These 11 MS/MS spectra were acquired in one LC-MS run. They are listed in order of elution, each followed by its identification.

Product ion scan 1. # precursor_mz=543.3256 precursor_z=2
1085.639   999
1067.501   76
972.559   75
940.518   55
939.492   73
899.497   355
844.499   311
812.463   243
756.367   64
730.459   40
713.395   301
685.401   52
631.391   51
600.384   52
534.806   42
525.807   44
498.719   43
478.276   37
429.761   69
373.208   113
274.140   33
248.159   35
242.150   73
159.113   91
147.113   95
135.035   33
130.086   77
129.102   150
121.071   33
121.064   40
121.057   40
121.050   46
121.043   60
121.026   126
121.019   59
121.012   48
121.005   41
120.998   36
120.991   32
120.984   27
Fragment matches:
- y1, 147.113
- y2, 248.159
- y5, 631.391
- y6, 730.459
- y7, 844.499
- y8, 972.559
- b2, 242.150
- y1-18, 129.102
- y1-17, 130.086
- precursor-17^2, 534.806
- precursor, 1085.639
Proposed peptide: LQNVQRVTK, 0.99
Calculated monoisotopic mass: 1084.6353 Da | Precursor mass error: +1.2 ppm | Bond coverage: 6 of 8 | Observed mass: 1084.637 Da

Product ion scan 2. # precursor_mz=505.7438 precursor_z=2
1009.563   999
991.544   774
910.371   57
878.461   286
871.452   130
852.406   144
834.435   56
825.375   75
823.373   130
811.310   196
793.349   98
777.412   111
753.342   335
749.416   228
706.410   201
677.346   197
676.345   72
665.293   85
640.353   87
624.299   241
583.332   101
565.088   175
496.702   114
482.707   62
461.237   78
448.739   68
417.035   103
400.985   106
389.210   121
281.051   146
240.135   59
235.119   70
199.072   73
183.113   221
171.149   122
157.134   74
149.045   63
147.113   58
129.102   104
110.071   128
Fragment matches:
- y1, 147.113
- y4, 461.237
- y5, 624.299
- y6, 753.342
- y7, 852.406
- y1-18, 129.102
- b3-18, 240.135
Proposed peptide: GTVEYANEK, 0.90
Calculated monoisotopic mass: 1009.4716 Da | Precursor mass error: +1.4 ppm | Bond coverage: 5 of 8 | Observed mass: 1009.473 Da

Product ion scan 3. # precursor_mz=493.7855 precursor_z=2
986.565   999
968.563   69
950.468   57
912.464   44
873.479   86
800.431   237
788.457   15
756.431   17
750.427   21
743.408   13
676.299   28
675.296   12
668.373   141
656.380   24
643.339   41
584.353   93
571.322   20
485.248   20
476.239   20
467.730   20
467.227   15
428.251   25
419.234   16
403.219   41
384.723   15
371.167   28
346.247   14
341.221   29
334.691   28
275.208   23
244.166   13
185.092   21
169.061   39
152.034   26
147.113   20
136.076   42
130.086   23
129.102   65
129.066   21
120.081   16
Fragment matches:
- y4, 403.219
- b5, 584.353
- b7^2, 384.723
- b7-18, 750.427
- b8-18^2, 419.234
- precursor, 986.565
Proposed peptide: RTPTKPSSL, 0.90
Calculated monoisotopic mass: 985.5556 Da | Precursor mass error: +0.8 ppm | Bond coverage: 2 of 8 | Observed mass: 985.556 Da

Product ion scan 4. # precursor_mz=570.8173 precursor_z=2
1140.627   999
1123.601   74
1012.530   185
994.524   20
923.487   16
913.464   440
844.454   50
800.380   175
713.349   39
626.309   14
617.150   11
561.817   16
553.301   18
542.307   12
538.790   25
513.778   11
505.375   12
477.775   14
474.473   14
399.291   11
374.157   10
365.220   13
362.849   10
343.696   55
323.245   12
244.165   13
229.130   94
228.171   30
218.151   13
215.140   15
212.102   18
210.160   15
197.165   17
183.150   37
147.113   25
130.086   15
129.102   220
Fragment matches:
- y1, 147.113
- y2, 218.151
- y3, 365.220
- y6, 626.309
- y7, 713.349
- y8, 800.380
- y9, 913.464
- y10, 1012.530
- b2, 228.171
- b9, 923.487
- b10, 994.524
- y1-18, 129.102
- y1-17, 130.086
- b2-18, 210.160
- b3-18, 323.245
- precursor-18^2, 561.817
- precursor, 1140.627
Proposed peptide: KVISSSSSFAK, 0.99
Calculated monoisotopic mass: 1139.6186 Da | Precursor mass error: +1.2 ppm | Bond coverage: 8 of 10 | Observed mass: 1139.620 Da

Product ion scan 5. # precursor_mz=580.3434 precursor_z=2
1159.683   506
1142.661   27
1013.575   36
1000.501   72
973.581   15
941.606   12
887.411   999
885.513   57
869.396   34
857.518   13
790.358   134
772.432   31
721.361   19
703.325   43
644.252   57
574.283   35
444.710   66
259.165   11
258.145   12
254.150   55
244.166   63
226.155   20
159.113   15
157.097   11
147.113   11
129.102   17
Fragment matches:
- y1, 147.113
- y9, 973.581
- b3, 258.145
- b8, 772.432
- b9, 885.513
- b10, 1013.575
- y1-18, 129.102
- a2, 159.113
- a9, 857.518
- precursor, 1159.683
Proposed peptide: SVASRATVLQK, 0.90
Calculated monoisotopic mass: 1158.6721 Da | Precursor mass error: +0.2 ppm | Bond coverage: 5 of 10 | Observed mass: 1158.672 Da
Likely also present: ASLPSESNEPK [z=2] - y2 244.166, y5 574.283, y6 703.325, y7 790.358, y8 887.411, y9 1000.501

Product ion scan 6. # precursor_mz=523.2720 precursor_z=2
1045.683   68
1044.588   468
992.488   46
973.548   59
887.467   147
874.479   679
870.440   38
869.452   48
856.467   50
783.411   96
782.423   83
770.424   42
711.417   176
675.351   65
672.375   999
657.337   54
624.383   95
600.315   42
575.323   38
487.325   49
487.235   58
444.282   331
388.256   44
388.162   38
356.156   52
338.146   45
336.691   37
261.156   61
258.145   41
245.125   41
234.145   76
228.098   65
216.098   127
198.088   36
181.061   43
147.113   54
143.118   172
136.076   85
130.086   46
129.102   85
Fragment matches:
- y1, 147.113
- y2, 234.145
- y4, 444.282
- y5, 575.323
- y6, 672.375
- y6^2, 336.691
- y8, 887.467
- y1-18, 129.102
- y1-17, 130.086
- y7-18, 782.423
- y7-17, 783.411
- y8-18, 869.452
- y8-17, 870.440
- b3-18, 228.098
- b4-18, 356.156
- int. SQ-18, 198.088
- int. SQ, 216.098
Proposed peptide: GTSQPMPLSK, 0.99
Calculated monoisotopic mass: 1044.5274 Da | Precursor mass error: +2.0 ppm | Bond coverage: 6 of 9 | Observed mass: 1044.529 Da
Likely also present: AVYSHVIQK [z=2] - y3 388.256, y4 487.325, y5 624.383, b6 657.337, y6 711.417, b7 770.424, y7 874.479, y8 973.548

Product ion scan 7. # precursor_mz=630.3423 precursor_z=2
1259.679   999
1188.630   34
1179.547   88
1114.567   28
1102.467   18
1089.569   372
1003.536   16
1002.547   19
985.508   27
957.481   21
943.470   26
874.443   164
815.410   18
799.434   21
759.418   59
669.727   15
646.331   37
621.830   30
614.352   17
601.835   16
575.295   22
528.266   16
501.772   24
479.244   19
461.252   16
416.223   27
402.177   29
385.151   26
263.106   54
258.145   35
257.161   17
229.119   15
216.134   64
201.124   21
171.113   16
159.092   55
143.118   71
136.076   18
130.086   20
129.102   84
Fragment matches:
- y3, 461.252
- y4, 575.295
- y5, 646.331
- y6, 759.418
- y7, 874.443
- y8, 1002.547
- y8^2, 501.772
- y9, 1089.569
- y10, 1188.630
- b2, 171.113
- b3, 258.145
- b6, 614.352
- b8, 799.434
- b9, 985.508
- y1-18, 129.102
- y1-17, 130.086
- y2-18, 257.161
- a2, 143.118
- precursor-17^2, 621.830
- precursor, 1259.679
- immonium W, 159.092
Proposed peptide: AVSKDIANWQK, 0.99
Calculated monoisotopic mass: 1258.6670 Da | Precursor mass error: +2.4 ppm | Bond coverage: 9 of 10 | Observed mass: 1258.670 Da

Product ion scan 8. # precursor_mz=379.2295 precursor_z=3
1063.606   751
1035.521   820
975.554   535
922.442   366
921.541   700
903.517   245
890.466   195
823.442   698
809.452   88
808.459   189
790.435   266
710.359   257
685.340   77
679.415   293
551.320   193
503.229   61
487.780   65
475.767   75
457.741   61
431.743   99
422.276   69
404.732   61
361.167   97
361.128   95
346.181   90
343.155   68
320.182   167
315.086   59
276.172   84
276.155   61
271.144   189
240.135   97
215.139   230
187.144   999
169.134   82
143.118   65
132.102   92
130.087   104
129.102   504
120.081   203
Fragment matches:
- y2, 276.155
- y4, 551.320
- y5, 679.415
- y6, 808.459
- y6^2, 404.732
- y7, 921.541
- b2, 215.139
- y1-18, 129.102
- y1-17, 130.087
- a2, 187.144
- immonium F, 120.081
Proposed peptide: TILEKFKEK, 0.99
Calculated monoisotopic mass: 1134.6649 Da | Precursor mass error: +1.6 ppm | Bond coverage: 5 of 8 | Observed mass: 1134.667 Da

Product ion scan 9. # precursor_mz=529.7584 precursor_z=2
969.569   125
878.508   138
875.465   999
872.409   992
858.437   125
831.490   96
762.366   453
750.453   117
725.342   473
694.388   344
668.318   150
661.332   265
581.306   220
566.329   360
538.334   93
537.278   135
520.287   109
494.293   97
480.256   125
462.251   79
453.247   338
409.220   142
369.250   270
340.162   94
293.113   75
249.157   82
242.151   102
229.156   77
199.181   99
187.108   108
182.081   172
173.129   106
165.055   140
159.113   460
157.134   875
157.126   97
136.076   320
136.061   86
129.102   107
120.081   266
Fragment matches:
- y1, 182.081
- y3, 409.220
- y4, 537.278
- y5, 668.318
- y6, 725.342
- y7, 872.409
- b2, 187.108
- a2, 159.113
- immonium F, 120.081
- immonium Y, 136.076
Proposed peptide: SVFGMQARY, 0.99
Calculated monoisotopic mass: 1057.5015 Da | Precursor mass error: +0.7 ppm | Bond coverage: 6 of 8 | Observed mass: 1057.502 Da
Likely also present: AIITTHLQY [z=2] - y5 661.332, b7 750.453, y7 875.465, b8 878.508

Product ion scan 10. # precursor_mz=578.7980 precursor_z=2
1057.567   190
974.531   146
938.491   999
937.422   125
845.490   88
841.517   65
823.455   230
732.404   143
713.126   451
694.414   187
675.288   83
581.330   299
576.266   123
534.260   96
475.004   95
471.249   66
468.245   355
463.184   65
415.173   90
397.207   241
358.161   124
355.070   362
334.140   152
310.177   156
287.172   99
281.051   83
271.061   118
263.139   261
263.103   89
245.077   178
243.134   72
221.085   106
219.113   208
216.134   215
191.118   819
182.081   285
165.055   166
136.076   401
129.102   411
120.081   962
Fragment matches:
- y1, 182.081
- y2, 310.177
- y3, 397.207
- y4, 468.245
- y5, 581.330
- y6, 694.414
- y7, 823.455
- y8, 938.491
- b2, 219.113
- b3, 334.140
- b4, 463.184
- b5, 576.266
- a2, 191.118
- int. SK, 216.134
- int. EL, 243.134
- int. DE, 245.077
- int. FD, 263.103
- int. ASK, 287.172
- int. DEL, 358.161
- immonium F, 120.081
- immonium Y, 136.076
Proposed peptide: AFDELLASKY, 0.99
Calculated monoisotopic mass: 1155.5812 Da | Precursor mass error: +0.2 ppm | Bond coverage: 8 of 9 | Observed mass: 1155.581 Da

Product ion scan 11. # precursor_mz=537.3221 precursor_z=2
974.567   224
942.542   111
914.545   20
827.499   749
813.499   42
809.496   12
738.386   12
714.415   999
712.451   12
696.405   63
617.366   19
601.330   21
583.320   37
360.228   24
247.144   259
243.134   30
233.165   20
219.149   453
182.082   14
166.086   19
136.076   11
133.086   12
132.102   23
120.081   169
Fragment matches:
- y1, 132.102
- y5, 617.366
- y6, 714.415
- y7, 827.499
- y8, 974.567
- b2, 247.144
- b3, 360.228
- b6, 712.451
- b7, 813.499
- b8, 942.542
- y2-18, 243.134
- y6-18, 696.405
- y7-18, 809.496
- a2, 219.149
- a8, 914.545
- int. PRVTE, 583.320
- immonium F, 120.081
Proposed peptide: VFLPRVTEL, 0.99
Calculated monoisotopic mass: 1072.6281 Da | Precursor mass error: +1.5 ppm | Bond coverage: 7 of 8 | Observed mass: 1072.630 Da

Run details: Sample organism: Homo sapiens. Sample details: material: primary tumor tissue (colon); clinical group: colorectal adenocarcinoma; extract: HLA class I peptides (W6/32 immunoprecipitation). Note that the peptides were measured with no protease digestion. MS used: Orbitrap Ascend.